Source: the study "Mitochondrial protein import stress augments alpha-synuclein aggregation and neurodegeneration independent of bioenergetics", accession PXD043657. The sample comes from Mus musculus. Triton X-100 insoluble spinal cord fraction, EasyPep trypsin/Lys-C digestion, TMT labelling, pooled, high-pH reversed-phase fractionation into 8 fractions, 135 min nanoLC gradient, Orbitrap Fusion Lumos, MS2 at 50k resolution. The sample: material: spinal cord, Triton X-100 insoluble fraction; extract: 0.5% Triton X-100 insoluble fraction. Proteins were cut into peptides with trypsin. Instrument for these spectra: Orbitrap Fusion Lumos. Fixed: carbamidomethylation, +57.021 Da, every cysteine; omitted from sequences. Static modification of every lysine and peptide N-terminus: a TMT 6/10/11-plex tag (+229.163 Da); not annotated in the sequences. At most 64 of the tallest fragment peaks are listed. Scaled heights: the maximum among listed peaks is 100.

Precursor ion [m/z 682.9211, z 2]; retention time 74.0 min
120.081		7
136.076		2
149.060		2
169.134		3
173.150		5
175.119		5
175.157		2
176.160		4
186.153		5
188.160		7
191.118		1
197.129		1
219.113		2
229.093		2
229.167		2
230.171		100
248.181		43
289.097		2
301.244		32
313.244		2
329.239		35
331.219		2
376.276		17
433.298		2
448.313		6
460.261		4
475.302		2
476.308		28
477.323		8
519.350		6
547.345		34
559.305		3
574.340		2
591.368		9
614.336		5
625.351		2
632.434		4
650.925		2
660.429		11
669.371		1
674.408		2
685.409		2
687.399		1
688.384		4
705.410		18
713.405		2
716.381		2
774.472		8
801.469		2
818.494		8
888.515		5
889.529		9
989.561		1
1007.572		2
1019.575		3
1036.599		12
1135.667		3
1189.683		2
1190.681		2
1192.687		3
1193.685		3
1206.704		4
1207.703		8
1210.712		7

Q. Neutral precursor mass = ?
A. (m/z − 1.00728) × 2 = 1363.828 Da.

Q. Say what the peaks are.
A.
* 376.276 = y1
* 477.323 = y2
* 591.368 = y3
* 705.410 = y4
* 818.494 = y5
* 889.529 = y6
* 1036.599 = y7
* 329.239 = b1
* 476.308 = b2
* 547.345 = b3
* 660.429 = b4
* 774.472 = b5
* 888.515 = b6
* 989.561 = b7
* 574.340 = y3-NH3
* 687.399 = y4-H2O
* 688.384 = y4-NH3
* 801.469 = y5-NH3
* 1019.575 = y7-NH3
* 301.244 = a1
* 448.313 = a2
* 519.350 = a3
* 632.434 = a4
* 674.408 = p-NH3++
* 191.118 = internal FA-CO
* 219.113 = internal FA
* 229.093 = internal NN
* 120.081 = F immonium
* 230.171 = intact tag

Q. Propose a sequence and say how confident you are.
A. VFAINNTK (prob. 99%)